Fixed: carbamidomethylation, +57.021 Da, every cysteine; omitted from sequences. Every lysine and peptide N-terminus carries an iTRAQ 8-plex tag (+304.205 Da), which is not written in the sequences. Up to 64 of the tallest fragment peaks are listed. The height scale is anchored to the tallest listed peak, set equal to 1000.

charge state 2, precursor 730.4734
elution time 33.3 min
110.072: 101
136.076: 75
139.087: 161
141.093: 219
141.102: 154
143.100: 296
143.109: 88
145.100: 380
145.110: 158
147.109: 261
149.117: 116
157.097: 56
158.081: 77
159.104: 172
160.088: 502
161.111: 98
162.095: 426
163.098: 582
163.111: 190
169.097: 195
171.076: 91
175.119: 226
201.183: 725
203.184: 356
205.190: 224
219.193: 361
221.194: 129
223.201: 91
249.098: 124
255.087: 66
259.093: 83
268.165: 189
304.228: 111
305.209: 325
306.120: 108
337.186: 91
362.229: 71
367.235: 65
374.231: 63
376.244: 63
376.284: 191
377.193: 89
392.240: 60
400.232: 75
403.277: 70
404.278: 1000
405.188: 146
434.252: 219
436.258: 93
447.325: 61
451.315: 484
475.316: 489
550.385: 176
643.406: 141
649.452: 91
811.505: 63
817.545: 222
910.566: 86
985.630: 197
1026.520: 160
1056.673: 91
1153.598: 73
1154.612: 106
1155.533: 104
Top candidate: VAPAPAVVK (99%)
Formula: C54[13C]14H118N16[15N]2O16
Calculated monoisotopic mass: 1458.9384 Da
Mass error: -4.2 ppm
Matched intensity: 32%
Cleavages seen: 6 of 8
Source protein: Large ribosomal subunit protein eL8 (RPL7A, P62424)
Stretches of unproven order: P3-A4, P5-A6
What each peak is: [(451.315, "y1"), (550.385, "y2"), (649.452, "y3"), (817.545, "y5"), (985.630, "y7"), (1056.673, "y8"), (404.278, "b1"), (475.316, "b2"), (643.406, "b4"), (811.505, "b6"), (910.566, "b7"), (376.284, "a1"), (447.325, "a2"), (268.165, "int(PAV)"), (337.186, "int(APAP)"), (367.235, "int(PAVV)"), (305.209, "tag ion")]

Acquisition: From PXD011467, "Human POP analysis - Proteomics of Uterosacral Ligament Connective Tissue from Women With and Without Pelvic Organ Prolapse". Organism: Homo sapiens. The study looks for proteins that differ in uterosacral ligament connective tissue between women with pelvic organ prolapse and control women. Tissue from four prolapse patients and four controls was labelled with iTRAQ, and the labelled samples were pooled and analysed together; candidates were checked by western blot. Sample details: material: uterosacral ligament connective tissue. Protein digestion was performed with trypsin. Acquisition was done on Q Exactive.